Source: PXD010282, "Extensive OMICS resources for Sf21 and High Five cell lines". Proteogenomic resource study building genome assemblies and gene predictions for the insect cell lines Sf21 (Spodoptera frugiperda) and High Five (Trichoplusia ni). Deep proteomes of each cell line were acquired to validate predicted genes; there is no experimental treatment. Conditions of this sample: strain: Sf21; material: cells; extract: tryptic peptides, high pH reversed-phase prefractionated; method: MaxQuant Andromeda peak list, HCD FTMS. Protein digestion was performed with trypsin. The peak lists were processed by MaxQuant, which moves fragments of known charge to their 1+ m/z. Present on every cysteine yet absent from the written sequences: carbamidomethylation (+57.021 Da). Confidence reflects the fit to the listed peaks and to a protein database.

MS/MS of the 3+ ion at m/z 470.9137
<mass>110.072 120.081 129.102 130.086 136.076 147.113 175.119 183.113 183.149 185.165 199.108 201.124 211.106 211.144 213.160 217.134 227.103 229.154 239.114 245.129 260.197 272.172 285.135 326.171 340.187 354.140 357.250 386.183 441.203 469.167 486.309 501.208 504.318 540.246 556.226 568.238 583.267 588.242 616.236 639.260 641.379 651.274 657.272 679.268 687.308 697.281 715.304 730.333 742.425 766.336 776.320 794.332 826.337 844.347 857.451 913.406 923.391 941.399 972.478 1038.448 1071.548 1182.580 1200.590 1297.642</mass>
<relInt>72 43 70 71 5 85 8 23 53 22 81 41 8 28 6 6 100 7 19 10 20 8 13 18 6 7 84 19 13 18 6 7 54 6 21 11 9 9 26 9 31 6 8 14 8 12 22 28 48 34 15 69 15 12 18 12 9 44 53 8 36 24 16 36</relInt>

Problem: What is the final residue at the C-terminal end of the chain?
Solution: The residue is lysine (K).

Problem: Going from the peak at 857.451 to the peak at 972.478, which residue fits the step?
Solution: gap=115.027; residue=aspartate (D); residue mass=115.027

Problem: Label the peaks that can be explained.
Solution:
H immonium: 110.072
F immonium: 120.081
y1-H2O: 129.102
y1-NH3: 130.086
y1: 147.113
a2: 183.149
internal-PE-CO: 199.108
b2: 211.144
internal-FP-CO: 217.134
internal-PE: 227.103
internal-TH: 239.114
internal-FP: 245.129
y2: 260.197
internal-HF: 285.135
internal-PEV: 326.171
b3: 340.187
internal-DTH: 354.140
y3: 357.250
internal-THF: 386.183
internal-DDTH: 469.167
y4-H2O: 486.309
internal-DTHF: 501.208
y4: 504.318
internal-PEVDD: 556.226
y5: 641.379
internal-PEVDDT: 657.272
y6: 742.425
y7: 857.451
y8: 972.478
y9: 1071.548
y10-H2O: 1182.580
y10: 1200.590
y11: 1297.642

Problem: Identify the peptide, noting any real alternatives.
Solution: LPEVDDTHFPLK
P(correct): 0.99

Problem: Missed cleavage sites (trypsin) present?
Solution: No missed sites.